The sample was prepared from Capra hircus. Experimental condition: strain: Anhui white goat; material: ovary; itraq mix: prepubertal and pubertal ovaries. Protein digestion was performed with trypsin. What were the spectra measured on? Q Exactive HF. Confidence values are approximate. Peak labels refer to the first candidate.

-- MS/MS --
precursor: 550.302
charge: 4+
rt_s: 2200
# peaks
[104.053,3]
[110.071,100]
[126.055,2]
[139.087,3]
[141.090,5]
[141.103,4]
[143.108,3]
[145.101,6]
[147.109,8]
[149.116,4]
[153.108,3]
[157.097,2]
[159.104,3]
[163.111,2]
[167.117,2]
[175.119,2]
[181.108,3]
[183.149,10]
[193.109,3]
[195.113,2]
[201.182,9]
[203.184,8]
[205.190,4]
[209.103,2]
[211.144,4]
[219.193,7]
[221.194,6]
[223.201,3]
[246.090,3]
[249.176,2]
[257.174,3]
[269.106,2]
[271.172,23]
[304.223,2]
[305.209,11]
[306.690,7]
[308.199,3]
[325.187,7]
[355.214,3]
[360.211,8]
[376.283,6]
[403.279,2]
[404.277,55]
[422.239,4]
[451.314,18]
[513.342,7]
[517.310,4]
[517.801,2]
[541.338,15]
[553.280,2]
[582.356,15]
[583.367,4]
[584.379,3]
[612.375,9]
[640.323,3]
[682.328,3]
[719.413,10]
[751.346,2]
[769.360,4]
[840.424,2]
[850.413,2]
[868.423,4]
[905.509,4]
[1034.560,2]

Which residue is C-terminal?
Lysine, written K.

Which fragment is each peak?
y1: 451.314
y2: 582.356
y3: 719.413
y3²⁺: 360.211
y5: 905.509
y6: 1034.560
y8²⁺: 640.323
b1: 404.277
b2: 541.338
b2²⁺: 271.172
b3: 612.375
b3²⁺: 306.690
b4²⁺: 355.214
b7²⁺: 517.310
a1: 376.283
a2: 513.342
a3: 584.379
internal PP-CO: 167.117
internal HA-CO: 181.108
internal PI-CO: 183.149
internal PP: 195.113
internal HA: 209.103
internal PI: 211.144
internal NM: 246.090
internal HM: 269.106
internal PIN: 325.187
internal PPIN: 422.239
internal PPINM: 553.280
Imm-M: 104.053
Imm-H: 110.071
cleaved tag: 305.209

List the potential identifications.
(itraq8)-VHAPPINMESVHMK(itraq8), 99%

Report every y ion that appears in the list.
y1, y2, y3, y5, y6 and y8.

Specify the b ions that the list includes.
b1, b2, b3, b4 and b7.

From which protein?
Coatomer subunit delta (ARCN1, A0A452G5I4), residues 263 to 276.

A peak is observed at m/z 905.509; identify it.
The ion at m/z 905.509 is y5, corresponding to the last 5 residues (SVHMK), charge 1+.